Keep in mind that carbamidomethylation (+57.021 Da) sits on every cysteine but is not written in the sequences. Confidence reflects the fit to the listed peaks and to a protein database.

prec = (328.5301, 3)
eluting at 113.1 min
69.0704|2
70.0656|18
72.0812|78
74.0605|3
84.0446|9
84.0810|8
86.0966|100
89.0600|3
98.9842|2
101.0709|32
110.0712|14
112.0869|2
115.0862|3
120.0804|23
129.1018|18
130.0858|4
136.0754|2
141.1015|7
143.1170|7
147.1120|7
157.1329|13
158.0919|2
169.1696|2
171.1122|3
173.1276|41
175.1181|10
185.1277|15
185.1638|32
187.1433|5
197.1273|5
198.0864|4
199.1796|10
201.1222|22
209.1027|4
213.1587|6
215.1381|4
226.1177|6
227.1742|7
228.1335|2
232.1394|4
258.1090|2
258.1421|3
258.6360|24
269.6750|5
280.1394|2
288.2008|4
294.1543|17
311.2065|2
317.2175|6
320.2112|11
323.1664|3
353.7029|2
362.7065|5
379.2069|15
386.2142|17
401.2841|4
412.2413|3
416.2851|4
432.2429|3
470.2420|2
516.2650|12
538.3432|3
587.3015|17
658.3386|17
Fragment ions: 72.0812 -> imm. V, 86.0966 -> imm. L/I, 110.0712 -> imm. H, 112.0869 -> imm. R-NH3, 120.0804 -> imm. F, 157.1329 -> int. LA-CO, 158.0919 -> y1-NH3, 175.1181 -> y1, 185.1277 -> int. LA, 185.1638 -> a2, 199.1796 -> int. LL-CO, 209.1027 -> int. AH, 213.1587 -> b2, 227.1742 -> int. LL, 232.1394 -> y2, 258.6360 -> y4²⁺, 280.1394 -> int. AAH, 294.1543 -> y5²⁺, 379.2069 -> y3, 386.2142 -> y7²⁺, 516.2650 -> y4, 587.3015 -> y5, 658.3386 -> y6
Plausible peptides:
  VLLAAHFGR (0.99)
Modified residues: none | Theoretical neutral mass: 982.5712 Da | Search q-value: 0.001

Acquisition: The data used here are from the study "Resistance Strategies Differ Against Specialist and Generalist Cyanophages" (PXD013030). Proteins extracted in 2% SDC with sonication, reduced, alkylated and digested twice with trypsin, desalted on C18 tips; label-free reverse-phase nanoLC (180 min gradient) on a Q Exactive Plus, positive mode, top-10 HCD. Sample details: organism: Synechococcus; treatment: cyanophage infection. Proteins were proteolysed with trypsin. The fragmentation method was HCD.